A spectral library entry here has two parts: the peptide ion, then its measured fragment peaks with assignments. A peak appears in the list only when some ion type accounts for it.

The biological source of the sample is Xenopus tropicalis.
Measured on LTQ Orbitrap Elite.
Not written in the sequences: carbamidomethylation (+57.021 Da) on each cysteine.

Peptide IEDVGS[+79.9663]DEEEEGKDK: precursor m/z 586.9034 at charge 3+
129.102   36.1 <y1-H2O>
130.085   8.9 <y1-NH3>
147.112   17.7 <y1>
186.122   9.3 <int(GK)>
187.107   84.9 <y3-NH3²⁺>
215.104   19.2 <int(DV)>
215.139   100.0 <a2>
217.081   7.5 <int(ED-CO)>
227.066   9.0 <int(ED-H2O)>
243.133   44.4 <b2>
245.076   25.7 <int(ED)>
262.139   33.1 <y2>
358.160   24.7 <b3>
390.235   7.6 <y3>
447.254   33.9 <y4>
574.242   13.5 <y10-H3PO4²⁺>
576.299   25.0 <y5>
602.750   76.6 <y11-H3PO4²⁺>
652.285   29.7 <y12-H3PO4²⁺>
687.331   10.8 <y6-H2O>
705.337   28.8 <y6>
709.799   20.2 <y13-H3PO4²⁺>
774.319   7.6 <y14-H3PO4²⁺>
774.824   8.6 <y14-H3PO4²⁺ M+1>
816.373   8.5 <y7-H2O>
834.380   25.8 <y7>
945.417   8.1 <y8-H2O>
963.427   22.2 <y8>
1204.494   76.8 <y11-H3PO4>
Reliability: 0.99